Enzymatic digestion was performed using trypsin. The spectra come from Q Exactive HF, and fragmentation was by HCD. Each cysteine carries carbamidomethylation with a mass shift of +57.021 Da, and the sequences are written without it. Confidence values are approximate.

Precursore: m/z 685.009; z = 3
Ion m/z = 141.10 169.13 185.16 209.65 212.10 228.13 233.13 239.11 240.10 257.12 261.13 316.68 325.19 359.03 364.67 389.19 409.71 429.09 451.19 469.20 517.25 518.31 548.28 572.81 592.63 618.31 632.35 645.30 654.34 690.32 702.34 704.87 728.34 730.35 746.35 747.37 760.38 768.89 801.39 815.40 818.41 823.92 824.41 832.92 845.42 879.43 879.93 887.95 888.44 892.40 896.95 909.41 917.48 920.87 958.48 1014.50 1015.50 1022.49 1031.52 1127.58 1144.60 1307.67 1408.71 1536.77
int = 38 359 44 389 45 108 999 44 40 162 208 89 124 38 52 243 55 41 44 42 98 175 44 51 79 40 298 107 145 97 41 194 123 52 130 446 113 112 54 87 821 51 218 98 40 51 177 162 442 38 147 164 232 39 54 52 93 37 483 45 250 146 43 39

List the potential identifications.
M[Oxidation]IQQQTYLNVADNSGARK
Conf.: 99%

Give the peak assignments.
a2 = 233.13 | y8 = 818.41 | y10 = 1031.52 | y7 = 747.37 | y16-NH3(2+) = 888.44 | y6 = 632.35 | y11 = 1144.60 | b3 = 389.19 | y9 = 917.48 | y15-NH3(2+) = 824.41 | b2 = 261.13 | y13(2+) = 704.87 | y5 = 518.31 | b7 = 909.41 | internal QQ = 257.12 | y16-H2O(2+) = 887.95 | y16(2+) = 896.95 | y12 = 1307.67 | y12(2+) = 654.34 | b6 = 746.35 | b3-CH4SO = 325.19 | b6-H2O = 728.34 | y14-NH3(2+) = 760.38 | y14(2+) = 768.89 | internal LN = 228.13 | b5 = 645.30 | y15(2+) = 832.92 | b4 = 517.25 | y6(2+) = 316.68 | y8(2+) = 409.71 | y8-NH3 = 801.39 | y10-NH3 = 1014.50 | y7-NH3 = 730.35 | y11(2+) = 572.81 | y15-H2O(2+) = 823.92 | y11-NH3 = 1127.58 | y13 = 1408.71 | b7-CH4SO = 845.42 | y14 = 1536.77 | b7-NH3 = 892.40 | b8 = 1022.49

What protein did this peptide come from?
Large ribosomal subunit protein uL14 (rplN, P73310), residues 1 to 18.

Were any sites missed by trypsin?
Cleavage did not occur after R17; the total is 1.

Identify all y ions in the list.
y5, y6, y7, y8, y9, y10, y11, y12, y13, y14, y15 and y16.